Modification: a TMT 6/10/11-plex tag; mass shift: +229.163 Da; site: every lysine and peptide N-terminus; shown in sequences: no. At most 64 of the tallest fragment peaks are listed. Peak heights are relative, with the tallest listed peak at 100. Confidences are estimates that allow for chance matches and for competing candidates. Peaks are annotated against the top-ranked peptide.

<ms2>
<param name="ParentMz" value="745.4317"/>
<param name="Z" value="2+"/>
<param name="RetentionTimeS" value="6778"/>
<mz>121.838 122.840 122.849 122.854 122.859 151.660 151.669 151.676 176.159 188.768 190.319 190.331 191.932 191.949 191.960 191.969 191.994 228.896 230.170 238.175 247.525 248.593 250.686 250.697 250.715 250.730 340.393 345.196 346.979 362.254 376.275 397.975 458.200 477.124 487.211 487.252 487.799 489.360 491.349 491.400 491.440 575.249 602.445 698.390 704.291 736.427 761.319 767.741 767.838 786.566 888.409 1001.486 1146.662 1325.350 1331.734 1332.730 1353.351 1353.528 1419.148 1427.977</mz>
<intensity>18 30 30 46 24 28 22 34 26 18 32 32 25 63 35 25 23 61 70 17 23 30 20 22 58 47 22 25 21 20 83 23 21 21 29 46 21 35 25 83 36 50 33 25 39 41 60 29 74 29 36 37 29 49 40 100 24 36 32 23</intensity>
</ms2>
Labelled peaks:
whole tag	230.170
b1	345.196
y1	376.275
y2	489.360
b3	575.249
y3	602.445
b4	704.291
parent-H2O²⁺	736.427
y5	786.566
b6	888.409
b7	1001.486
Suggested sequence: DDDELALIK (99%)
PTMs: only the fixed ones; Theoretical neutral mass: 1488.8441 Da; Matched intensity: 22%; Backbone bonds with an ion: 6 of 8; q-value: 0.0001; Order taken from the database: L5-A6

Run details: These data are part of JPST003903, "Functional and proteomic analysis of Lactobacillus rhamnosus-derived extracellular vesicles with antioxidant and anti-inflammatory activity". The sample derives from Lacticaseibacillus rhamnosus. Vesicles lysed in 8 M urea, reduced with DTT, alkylated with iodoacetamide, trypsin digested, C18 desalted, TMT 6-plex labelled and pooled; nano-LC on PepMap C18 50 cm, 180 min gradient, Orbitrap Exploris 480. Conditions of this sample: strain: BS-Pro-8 (KCTC 15876BP); material: bacterial vesicles (extracellular vesicles and cell-derived vesicles, pooled); method: TMT 6-plex, nano-LC C18, Orbitrap Exploris 480; tmt channels: extracellular vesicles and cell-derived vesicles. Proteolysis was carried out with trypsin. The fragmentation method was HCD.